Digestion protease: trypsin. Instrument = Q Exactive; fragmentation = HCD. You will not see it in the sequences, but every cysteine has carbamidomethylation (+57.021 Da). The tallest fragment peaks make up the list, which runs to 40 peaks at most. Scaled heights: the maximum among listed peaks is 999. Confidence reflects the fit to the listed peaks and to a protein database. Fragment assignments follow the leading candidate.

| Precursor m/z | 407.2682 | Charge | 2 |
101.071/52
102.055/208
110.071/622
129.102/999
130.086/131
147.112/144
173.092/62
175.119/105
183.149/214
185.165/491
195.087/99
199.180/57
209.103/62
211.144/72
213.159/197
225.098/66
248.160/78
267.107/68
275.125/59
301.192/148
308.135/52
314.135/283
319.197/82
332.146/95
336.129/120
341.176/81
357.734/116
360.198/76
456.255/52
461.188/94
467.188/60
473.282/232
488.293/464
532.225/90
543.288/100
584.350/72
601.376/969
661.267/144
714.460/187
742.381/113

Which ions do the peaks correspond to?
147.112 y1, 488.293 y4, 601.376 y5, 301.192 y5++, 714.460 y6, 357.734 y6++, 213.159 b2, 129.102 y1-H2O, 130.086 y1-NH3, 584.350 y5-NH3, 185.165 a2, 101.071 Imm-Q

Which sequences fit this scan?
VLLGQRK
Certainty: 90%

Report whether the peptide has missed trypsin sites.
Cleavage did not occur after R6; the total is 1.